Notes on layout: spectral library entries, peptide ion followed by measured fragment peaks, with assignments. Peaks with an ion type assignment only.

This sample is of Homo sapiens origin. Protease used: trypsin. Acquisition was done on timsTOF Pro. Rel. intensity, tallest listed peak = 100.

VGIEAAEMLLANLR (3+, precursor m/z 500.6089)
272.126,6.0 = int. EAA
381.216,4.4 = b4-H2O
385.221,7.5 = y3-NH3
402.252,11.7 = y3
442.265,7.0 = a5
456.257,10.1 = y4-NH3
470.265,4.5 = b5
473.283,72.0 = y4
541.298,6.3 = b6
551.309,6.3 = y10^2
586.367,100.0 = y5
670.338,19.9 = b7
699.451,42.1 = y6
801.384,9.7 = b8
830.497,23.2 = y7
959.523,8.0 = y8
1030.567,5.2 = y9
1230.635,3.9 = y11
Estimated confidence: 0.90

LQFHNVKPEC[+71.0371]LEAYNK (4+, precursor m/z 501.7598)
261.154,26.2 = y2
399.178,18.4 = int. FHN
401.151,41.7 = int. PEC[+71.0371]
495.259,57.1 = y4
514.235,21.1 = int. PEC[+71.0371]L
547.293,20.9 = b9^2
606.287,39.2 = y5-H2O
624.299,100.0 = y5
624.314,21.5 = y10-H2O^2
640.321,53.2 = b5
722.367,29.2 = b6-NH3
737.388,65.1 = y6
739.387,36.7 = b6
1137.519,45.9 = y9
1239.634,29.4 = a10
1267.627,29.7 = b10
Estimated confidence: 0.99